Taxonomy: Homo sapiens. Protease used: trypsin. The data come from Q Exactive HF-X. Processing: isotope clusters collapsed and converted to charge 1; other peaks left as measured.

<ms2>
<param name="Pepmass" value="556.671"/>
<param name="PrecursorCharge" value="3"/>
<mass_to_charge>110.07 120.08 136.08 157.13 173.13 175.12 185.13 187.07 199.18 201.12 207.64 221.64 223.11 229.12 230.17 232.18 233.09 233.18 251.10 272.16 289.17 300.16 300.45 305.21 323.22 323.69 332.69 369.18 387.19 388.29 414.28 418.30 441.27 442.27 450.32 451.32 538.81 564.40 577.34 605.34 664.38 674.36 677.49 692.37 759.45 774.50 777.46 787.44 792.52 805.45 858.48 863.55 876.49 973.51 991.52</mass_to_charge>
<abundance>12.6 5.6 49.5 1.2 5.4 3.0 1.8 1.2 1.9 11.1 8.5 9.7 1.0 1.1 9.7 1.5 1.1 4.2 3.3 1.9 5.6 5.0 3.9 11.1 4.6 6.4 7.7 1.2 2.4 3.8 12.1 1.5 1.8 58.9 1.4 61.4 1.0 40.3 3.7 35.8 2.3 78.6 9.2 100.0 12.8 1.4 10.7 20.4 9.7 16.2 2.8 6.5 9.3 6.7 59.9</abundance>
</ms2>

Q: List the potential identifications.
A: {"[TMTpro]-HYSLADLLK[TMTpro]": "99%"}

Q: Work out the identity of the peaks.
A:
110.07 imm(H)
136.08 imm(Y)
157.13 internal-LA-CO
173.13 internal-SL-CO
185.13 internal-LA
187.07 internal-AD
201.12 internal-SL
221.64 b1²⁺
223.11 internal-YS-CO
229.12 internal-DL
233.09 internal-YS-H2O
251.10 internal-YS
272.16 internal-SLA
300.16 internal-LAD
305.21 tag ion
387.19 internal-SLAD
414.28 a1
442.27 b1
451.32 y1
564.40 y2
577.34 a2
605.34 b2
664.38 a3
674.36 b3-H2O
677.49 y3
692.37 b3
774.50 y4-H2O
777.46 a4
787.44 b4-H2O
792.52 y4
805.45 b4
858.48 b5-H2O
863.55 y5
876.49 b5
973.51 b6-H2O
991.52 b6

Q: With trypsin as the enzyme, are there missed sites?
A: Missed sites: 0.

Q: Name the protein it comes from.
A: Protein-cysteine N-palmitoyltransferase HHAT-like protein (HHATL, Q9HCP6), residues 201 to 209.